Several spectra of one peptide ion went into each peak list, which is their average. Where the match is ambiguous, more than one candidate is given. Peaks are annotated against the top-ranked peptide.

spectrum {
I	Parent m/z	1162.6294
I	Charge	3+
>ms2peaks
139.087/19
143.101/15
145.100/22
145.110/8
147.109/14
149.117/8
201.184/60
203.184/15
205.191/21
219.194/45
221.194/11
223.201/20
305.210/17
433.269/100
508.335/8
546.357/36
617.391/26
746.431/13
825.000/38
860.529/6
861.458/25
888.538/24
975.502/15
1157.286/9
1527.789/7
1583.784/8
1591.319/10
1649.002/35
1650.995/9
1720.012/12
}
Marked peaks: y2 at 508.335; y6 at 888.538; y13 at 1649.002; y13 2+ at 825.000; y14 at 1720.012; y14 2+ at 860.529; b1 at 433.269; b2 at 546.357; b3 at 617.391; b4 at 746.431; b5 at 861.458; b6 at 975.502; intact tag at 305.210
Peptide matches:
1) [+304.2054]-QLAEDNFGETEEVAPPTLRPVPPVSGK[+304.2054] (0.90)
Calculated monoisotopic mass: 3484.8663 Da; Intensity explained: 54%; Bond coverage: 10 of 26; Protein: PEP-dependent dihydroxyacetone kinase, phosphoryl donor subunit DhaM (dhaM, P37349); Location: 233-259; Taxon: Escherichia coli; Order not fixed by the main ion series: F7-V13, P15-V21, P22-S25, G26-K27

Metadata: Sampled organism(s): Escherichia coli. Frag. method: HCD.